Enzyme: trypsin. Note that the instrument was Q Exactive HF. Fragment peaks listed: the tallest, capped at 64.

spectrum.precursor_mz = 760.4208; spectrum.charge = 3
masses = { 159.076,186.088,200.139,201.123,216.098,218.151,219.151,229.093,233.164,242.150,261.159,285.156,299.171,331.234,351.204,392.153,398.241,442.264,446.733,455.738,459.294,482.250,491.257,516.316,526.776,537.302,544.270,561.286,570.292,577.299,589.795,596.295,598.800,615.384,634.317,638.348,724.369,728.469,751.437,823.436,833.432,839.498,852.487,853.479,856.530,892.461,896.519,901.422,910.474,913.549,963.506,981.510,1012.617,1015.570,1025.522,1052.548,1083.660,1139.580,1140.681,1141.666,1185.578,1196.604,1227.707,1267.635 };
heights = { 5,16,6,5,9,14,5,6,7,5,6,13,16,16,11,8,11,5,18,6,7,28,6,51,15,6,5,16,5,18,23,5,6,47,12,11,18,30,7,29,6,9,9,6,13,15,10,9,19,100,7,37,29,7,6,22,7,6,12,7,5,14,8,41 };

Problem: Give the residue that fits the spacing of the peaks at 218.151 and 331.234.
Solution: Observed 113.083, residue mass 113.084, matched to leucine or isoleucine (L/I).

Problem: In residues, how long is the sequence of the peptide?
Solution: Residue count: 23.

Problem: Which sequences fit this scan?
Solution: KGDYVFISAASGAVGQIVGQLAK (0.99)

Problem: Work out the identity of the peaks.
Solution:
218.151,y2
331.234,y3
459.294,y4
516.316,y5
615.384,y6
728.469,y7
856.530,y8
913.549,y9
1012.617,y10
1083.660,y11
1140.681,y12
1227.707,y13
823.436,b7
910.474,b8
455.738,b8++
981.510,b9
491.257,b9++
1052.548,b10
526.776,b10++
1139.580,b11
570.292,b11++
1196.604,b12
598.800,b12++
1267.635,b13
634.317,b13++
200.139,y2-H2O
201.123,y2-NH3
442.264,y4-NH3
839.498,y8-NH3
896.519,y9-NH3
892.461,b8-H2O
446.733,b8-H2O++
963.506,b9-H2O
482.250,b9-H2O++
561.286,b11-H2O++
589.795,b12-H2O++
159.076,internal SA
186.088,internal GQ
216.098,internal ASG
233.164,internal FI-CO
242.150,internal QI
261.159,internal FI
285.156,internal VGQ
299.171,internal GQI
398.241,internal VGQI

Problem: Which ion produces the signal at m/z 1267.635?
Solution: The annotation at m/z 1267.635 is b13, which stands for the first 13 residues (KGDYVFISAASGA), charge 1+.

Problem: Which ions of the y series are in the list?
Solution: y2, y3, y4, y5, y6, y7, y8, y9, y10, y11, y12 and y13.